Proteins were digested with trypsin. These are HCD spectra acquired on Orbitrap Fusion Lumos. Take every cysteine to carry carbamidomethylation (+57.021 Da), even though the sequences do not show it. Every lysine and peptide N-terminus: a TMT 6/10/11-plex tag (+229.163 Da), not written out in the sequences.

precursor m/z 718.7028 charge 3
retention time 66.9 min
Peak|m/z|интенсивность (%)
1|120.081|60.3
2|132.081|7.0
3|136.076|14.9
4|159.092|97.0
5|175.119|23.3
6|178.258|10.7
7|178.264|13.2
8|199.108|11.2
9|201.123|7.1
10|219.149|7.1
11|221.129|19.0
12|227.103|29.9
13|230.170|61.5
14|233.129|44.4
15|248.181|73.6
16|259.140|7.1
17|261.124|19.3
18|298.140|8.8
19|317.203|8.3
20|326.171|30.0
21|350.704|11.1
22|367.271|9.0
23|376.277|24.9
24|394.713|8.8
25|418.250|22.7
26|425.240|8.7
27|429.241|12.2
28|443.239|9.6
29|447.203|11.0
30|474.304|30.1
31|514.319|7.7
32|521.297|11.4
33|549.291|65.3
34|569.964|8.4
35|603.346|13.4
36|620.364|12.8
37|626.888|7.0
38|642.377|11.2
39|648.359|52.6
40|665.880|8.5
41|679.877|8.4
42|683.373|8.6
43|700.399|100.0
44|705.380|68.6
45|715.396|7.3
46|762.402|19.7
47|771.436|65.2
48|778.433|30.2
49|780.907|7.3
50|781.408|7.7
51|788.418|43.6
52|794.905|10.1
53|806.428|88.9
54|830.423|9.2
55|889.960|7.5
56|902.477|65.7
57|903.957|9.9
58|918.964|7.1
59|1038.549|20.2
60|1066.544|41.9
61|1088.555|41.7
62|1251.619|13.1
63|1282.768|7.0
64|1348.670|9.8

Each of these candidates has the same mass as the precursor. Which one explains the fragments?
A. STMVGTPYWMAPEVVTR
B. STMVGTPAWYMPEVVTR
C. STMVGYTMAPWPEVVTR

Selected: A, STMVGTPYWMAPEVVTR.

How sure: near certain
Peaks accounted for:
136.076,imm(Y)
159.092,imm(W)
175.119,y1+
199.108,int TP
201.123,int VT
227.103,int PE
230.170,tag ion
233.129,int PY-CO
259.140,y2-NH3+
261.124,int PY
298.140,int APE
317.203,b1+
326.171,int PEV
350.704,y6++
418.250,b2+
425.240,int PEVV
447.203,int PYW
474.304,y4+
521.297,a3+
549.291,b3+
603.346,y5+
620.364,a4+
648.359,b4+
683.373,y6-NH3+
700.399,y6+
705.380,b5+
771.436,y7+
778.433,a6+
788.418,b6-H2O+
806.428,b6+
902.477,y8+
1038.549,a8+
1066.544,b8+
1088.555,y9+
1251.619,y10+
1348.670,y11+